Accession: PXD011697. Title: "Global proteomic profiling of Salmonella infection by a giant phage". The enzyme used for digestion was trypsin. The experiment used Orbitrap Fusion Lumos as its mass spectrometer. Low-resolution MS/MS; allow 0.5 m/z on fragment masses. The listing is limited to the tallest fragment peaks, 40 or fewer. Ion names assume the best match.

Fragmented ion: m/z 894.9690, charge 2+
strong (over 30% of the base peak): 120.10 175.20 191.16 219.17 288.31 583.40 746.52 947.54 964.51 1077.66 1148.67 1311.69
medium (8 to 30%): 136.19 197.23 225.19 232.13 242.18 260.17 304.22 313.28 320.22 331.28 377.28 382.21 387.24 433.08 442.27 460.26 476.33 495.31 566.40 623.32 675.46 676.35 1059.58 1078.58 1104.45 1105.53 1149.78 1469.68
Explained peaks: y1 (175.20), y2 (288.31), y3 (387.24), y5 (583.40), y6 (746.52), y7 (964.51), y8 (1077.66), y9 (1148.67), y10 (1311.69), y12 (1469.68), b2 (219.17), b3 (320.22), b4 (377.28), y5-17 (566.40), y7-17 (947.54), b5-18 (460.26), b6-18 (623.32), a2 (191.16), immonium Y (136.19), y8 iso1 (1078.58), y9 iso1 (1149.78)
Putative peptide: FATGTYALW[Dioxidation]YPVVLR 0.90
Modified residues: dioxidation on W9; Explained intensity: 73%; Cleavages seen: 12 of 14; Residues the ladder does not order: F1-A2, P11-V12